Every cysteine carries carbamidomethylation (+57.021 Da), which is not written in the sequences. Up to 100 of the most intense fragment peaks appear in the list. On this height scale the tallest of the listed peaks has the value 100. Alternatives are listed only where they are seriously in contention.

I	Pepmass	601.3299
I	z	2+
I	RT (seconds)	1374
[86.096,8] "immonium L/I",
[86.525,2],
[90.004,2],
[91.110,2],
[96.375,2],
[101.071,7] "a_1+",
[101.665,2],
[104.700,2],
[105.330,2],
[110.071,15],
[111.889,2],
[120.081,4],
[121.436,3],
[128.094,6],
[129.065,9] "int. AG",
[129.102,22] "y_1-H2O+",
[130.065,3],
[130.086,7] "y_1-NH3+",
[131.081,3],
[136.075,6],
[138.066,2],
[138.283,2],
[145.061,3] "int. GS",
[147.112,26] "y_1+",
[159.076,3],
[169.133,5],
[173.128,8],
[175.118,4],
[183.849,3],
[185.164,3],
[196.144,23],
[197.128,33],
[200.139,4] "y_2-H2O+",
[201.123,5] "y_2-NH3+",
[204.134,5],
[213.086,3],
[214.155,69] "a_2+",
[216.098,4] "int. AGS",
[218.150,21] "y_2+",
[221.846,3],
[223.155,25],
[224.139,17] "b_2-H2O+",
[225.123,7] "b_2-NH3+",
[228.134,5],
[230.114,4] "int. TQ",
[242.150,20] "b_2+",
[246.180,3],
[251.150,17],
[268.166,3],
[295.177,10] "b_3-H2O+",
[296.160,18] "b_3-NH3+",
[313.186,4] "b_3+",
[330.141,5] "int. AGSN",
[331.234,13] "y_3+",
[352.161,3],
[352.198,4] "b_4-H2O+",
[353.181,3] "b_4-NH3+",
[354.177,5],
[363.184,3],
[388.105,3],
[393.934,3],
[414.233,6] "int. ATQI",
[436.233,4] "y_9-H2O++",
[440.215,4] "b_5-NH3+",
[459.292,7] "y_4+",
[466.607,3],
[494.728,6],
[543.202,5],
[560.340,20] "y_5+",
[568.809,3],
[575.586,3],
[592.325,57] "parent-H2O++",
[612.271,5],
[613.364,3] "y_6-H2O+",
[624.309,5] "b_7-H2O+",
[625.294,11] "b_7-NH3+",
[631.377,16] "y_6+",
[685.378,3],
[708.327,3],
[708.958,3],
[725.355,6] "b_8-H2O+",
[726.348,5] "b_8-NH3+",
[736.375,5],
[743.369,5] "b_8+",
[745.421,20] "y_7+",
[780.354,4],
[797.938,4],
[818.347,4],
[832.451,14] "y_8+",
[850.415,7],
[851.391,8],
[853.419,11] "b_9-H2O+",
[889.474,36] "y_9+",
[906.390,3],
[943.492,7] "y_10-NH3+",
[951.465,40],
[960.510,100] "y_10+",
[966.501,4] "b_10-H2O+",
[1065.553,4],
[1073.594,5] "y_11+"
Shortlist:
1. QIAGSNATQIAK [0.99]
Molecular formula: C50H88N16O18; Calculated mass: 1200.6463 Da; Error: -0.8 ppm; Share of listed intensity explained: 65%; Bond coverage: 11 of 11; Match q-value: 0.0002; Stretches of unproven order: none

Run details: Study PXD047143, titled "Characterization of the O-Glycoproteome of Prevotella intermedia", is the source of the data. The sample analysed here came from Prevotella intermedia ATCC 25611 = DSM 20706. Experimental condition: strain: ATCC 25611. Proteolytic enzyme: trypsin. Instrument: Orbitrap Fusion Lumos.